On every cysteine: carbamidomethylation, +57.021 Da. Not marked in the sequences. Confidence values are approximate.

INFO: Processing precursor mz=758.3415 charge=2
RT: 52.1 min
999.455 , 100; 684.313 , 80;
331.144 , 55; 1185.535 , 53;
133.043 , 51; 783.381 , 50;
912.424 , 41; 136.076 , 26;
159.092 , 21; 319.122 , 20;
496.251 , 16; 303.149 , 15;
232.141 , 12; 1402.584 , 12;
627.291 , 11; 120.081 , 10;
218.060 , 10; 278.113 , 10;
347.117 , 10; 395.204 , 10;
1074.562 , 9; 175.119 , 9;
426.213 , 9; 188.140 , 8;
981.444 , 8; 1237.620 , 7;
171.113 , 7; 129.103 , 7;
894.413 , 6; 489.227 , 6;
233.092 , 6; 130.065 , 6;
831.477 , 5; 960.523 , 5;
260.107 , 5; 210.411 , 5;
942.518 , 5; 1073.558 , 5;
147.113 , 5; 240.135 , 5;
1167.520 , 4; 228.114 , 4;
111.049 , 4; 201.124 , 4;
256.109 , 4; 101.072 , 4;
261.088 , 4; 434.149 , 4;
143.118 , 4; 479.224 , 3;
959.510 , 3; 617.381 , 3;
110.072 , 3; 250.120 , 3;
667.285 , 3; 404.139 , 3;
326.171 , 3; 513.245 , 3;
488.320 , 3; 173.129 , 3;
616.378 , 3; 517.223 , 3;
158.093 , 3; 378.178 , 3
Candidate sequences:
1. LGCWSEVGMTYGR 0.99
Mods: only the fixed ones
Chemical formula: C65H98N18O20S2
Calculated mass: 1514.6646 Da
Precursor mass error: +2.5 ppm
Backbone bonds with an ion: 12 of 12
Residues whose order the peaks leave open: none
Fragment ions: 175.119 = y1+, 232.141 = y2+, 395.204 = y3+, 496.251 = y4+, 627.291 = y5+, 684.313 = y6+, 783.381 = y7+, 912.424 = y8+, 999.455 = y9+, 1185.535 = y10+, 1402.584 = y12+, 171.113 = b2+, 331.144 = b3+, 517.223 = b4+, 158.093 = y1-NH3+, 378.178 = y3-NH3+, 479.224 = y4-NH3+, 667.285 = y6-NH3+, 894.413 = y8-H2O+, 981.444 = y9-H2O+, 1167.520 = y10-H2O+, 143.118 = a2+, 303.149 = a3+, 489.227 = a4+, 218.060 = GC internal, 319.122 = CW-CO internal, 347.117 = CW internal, 404.139 = GCW internal, 434.149 = CWS internal, 133.043 = immonium C(cam), 136.076 = immonium Y, 159.092 = immonium W

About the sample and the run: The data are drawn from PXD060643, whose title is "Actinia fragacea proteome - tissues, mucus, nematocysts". The sample originates from Actinia fragacea. Conditions of this sample: extract: SDT buffer protein extract, trypsin digest. Protease for the digest: trypsin. Recorded with HCD fragmentation (instrument: Q Exactive HF).